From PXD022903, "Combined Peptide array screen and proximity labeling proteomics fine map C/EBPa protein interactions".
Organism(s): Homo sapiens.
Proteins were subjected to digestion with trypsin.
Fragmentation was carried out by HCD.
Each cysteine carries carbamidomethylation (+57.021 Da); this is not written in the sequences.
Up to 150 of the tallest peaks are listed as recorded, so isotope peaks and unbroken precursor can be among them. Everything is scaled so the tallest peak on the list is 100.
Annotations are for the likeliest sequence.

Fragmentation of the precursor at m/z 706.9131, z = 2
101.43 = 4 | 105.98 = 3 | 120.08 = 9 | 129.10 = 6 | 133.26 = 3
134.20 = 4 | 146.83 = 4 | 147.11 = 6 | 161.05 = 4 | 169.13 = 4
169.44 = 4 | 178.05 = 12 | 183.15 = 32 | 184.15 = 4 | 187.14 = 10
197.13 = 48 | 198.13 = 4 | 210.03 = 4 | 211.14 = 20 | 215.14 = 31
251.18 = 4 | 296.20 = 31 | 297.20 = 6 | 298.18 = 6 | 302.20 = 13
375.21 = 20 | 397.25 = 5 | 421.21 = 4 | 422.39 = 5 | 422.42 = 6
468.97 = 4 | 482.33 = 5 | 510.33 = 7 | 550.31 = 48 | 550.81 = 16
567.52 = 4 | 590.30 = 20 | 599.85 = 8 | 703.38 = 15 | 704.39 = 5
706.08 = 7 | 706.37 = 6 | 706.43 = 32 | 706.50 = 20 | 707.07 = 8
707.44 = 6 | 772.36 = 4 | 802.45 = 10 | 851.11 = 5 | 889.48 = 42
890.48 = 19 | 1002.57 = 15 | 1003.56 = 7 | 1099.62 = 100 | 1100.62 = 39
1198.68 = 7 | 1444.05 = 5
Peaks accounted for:
  129.10 y1-H2O
  147.11 y1
  183.15 internal PL-CO
  184.15 internal PL-CO isotope
  187.14 a2
  197.13 b2-H2O
  198.13 b2-H2O isotope
  211.14 internal PL
  215.14 b2
  296.20 b3-H2O
  297.20 b3-H2O isotope
  298.18 internal TVP
  375.21 y3
  397.25 internal VPLS
  510.33 internal PLSVI
  550.31 y10²⁺
  550.81 y10²⁺ isotope
  590.30 y5
  599.85 y11²⁺
  703.38 y6
  704.39 y6 isotope
  802.45 y7
  889.48 y8
  890.48 y8 isotope
  1002.57 y9
  1003.56 y9 isotope
  1099.62 y10
  1100.62 y10 isotope
  1198.68 y11
Leading candidate: ITVPLSVISQPMK
Posterior probability: 0.99
Close rivals: none in contention
Elemental formula: C64H113N15O18S
Error: +0.5 ppm
Intensity explained: 75%
Bond coverage: 9 of 12
Precursor neutral mass: 1411.812 Da
Residues whose order the peaks leave open: I1-T2, S9-Q10, P11-M12